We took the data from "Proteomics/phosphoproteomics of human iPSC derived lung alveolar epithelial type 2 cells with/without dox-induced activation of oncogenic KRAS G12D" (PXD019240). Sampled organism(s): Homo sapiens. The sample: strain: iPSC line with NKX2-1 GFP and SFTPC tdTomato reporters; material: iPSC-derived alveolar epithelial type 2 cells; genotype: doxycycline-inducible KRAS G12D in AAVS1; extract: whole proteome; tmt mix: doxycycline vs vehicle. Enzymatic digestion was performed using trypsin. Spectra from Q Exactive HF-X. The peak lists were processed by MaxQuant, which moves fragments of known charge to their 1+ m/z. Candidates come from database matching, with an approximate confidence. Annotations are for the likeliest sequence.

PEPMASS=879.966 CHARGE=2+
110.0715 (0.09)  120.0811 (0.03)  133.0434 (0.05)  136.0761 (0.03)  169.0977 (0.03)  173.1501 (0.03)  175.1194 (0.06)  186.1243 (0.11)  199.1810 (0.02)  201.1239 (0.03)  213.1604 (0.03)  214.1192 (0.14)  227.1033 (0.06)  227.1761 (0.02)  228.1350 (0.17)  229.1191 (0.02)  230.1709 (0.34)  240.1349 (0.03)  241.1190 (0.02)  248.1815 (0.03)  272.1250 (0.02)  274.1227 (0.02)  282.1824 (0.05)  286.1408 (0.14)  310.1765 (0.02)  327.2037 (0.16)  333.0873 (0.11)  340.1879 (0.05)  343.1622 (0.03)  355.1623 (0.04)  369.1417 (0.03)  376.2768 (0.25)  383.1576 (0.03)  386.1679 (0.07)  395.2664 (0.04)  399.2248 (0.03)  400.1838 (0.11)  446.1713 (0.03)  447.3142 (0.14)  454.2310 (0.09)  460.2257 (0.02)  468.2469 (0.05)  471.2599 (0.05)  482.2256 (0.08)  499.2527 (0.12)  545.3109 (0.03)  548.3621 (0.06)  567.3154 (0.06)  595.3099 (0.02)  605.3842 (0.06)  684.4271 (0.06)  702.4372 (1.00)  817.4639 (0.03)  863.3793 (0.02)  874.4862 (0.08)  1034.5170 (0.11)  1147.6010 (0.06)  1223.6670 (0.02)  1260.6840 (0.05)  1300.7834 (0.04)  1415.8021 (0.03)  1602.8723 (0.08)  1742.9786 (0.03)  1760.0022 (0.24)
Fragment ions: y1 +K(tmt) at 376.2768, y2 +A at 447.3142, y3 +T at 548.3621, y4 +G at 605.3842, y5 +P at 702.4372, y6 +D at 817.4639, y7 +G at 874.4862, y8 +C(cam) at 1034.5170, y9 +L at 1147.6010, y10 +L at 1260.6840, b3 +GDI at 286.1408, b4 +N at 400.1838, b5 +V at 499.2527, y5-H2O at 684.4271, b4-NH3 at 383.1576, b5-NH3 at 482.2256, b6-NH3 at 595.3099, a5 at 471.2599, int(NV-CO) at 186.1243, int(LL-CO) at 199.1810, int(DI-CO) at 201.1239, int(VL) at 213.1604, int(NV) at 214.1192, int(LL) at 227.1761, int(IN) at 228.1350, int(DI) at 229.1191, int(LC(cam)) at 274.1227, int(INV) at 327.2037, int(C(cam)GD) at 333.0873, int(DIN) at 343.1622, int(LC(cam)GD) at 446.1713, imm C(cam) at 133.0434, intact tag at 230.1709
Candidates, best first:
* GDINVLLC(cam)GDPGTAK(tmt) (firm)
Modifications: carbamidomethylation on C8 and a TMT 6/10/11-plex tag on K15 | Matched intensity: 72% | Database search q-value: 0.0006 | Source protein: DNA replication licensing factor MCM2 (MCM2, P49736) | Residues: 515-529 | Precursor neutral mass: 1757.917 Da | Order not shown by the fragments: G1-I3